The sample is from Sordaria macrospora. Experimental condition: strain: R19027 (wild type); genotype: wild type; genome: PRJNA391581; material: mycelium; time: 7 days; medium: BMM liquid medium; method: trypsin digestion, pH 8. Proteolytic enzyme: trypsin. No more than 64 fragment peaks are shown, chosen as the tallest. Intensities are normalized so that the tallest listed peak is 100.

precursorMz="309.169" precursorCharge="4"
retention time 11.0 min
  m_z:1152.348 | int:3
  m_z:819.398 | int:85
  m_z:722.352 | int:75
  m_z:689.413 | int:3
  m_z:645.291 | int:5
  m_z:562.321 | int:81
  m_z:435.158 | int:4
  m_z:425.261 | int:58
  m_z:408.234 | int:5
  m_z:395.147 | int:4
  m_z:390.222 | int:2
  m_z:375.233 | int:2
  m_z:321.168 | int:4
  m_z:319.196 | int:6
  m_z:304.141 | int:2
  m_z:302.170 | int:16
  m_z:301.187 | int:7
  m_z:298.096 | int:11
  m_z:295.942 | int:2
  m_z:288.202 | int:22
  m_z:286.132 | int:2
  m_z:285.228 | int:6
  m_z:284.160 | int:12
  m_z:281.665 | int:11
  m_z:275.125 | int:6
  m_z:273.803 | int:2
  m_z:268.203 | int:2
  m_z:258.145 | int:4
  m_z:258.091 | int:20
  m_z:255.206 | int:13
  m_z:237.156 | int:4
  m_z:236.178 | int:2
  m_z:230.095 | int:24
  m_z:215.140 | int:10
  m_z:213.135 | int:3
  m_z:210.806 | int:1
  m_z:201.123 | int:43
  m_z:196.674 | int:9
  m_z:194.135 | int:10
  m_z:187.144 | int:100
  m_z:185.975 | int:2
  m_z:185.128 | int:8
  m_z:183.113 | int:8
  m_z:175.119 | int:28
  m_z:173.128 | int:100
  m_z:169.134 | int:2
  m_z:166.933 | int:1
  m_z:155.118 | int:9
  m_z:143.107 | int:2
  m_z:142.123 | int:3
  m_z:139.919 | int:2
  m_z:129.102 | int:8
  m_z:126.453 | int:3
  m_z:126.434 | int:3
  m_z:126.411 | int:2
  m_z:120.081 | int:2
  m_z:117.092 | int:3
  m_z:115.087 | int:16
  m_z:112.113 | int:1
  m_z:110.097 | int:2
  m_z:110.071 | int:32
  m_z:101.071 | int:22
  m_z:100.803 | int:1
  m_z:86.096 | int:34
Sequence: TVTIPC(cam)HHIR
Probability correct: 99%
Modified residues: carbamidomethylation on C6 | Chemical formula: C53H88N18O14S | Monoisotopic mass: 1232.6448 Da | Matched intensity: 82% | Backbone bonds with an ion: 8 of 9 | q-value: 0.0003 | Specificity: one end was not made by the enzyme | Residues whose order the peaks leave open: T1-V2
Fragment assignments: 175.119: y1+ | 288.202: y2+ | 425.261: y3+ | 213.135: y3++ | 562.321: y4+ | 281.665: y4++ | 722.352: y5+ | 819.398: y6+ | 273.803: y6+++ | 201.123: b2+ | 302.170: b3+ | 408.234: y3-NH3+ | 183.113: b2-H2O+ | 284.160: b3-H2O+ | 173.128: a2+ | 187.144: int(TI-CO) | 215.140: int(TI) | 230.095: int(PC(cam)-CO) | 258.091: int(PC(cam)) | 275.125: int(HH) | 298.096: int(C(cam)H) | 395.147: int(PC(cam)H) | 435.158: int(C(cam)HH) | 645.291: int(PC(cam)HHI) | 86.096: imm(L/I) | 110.071: imm(H)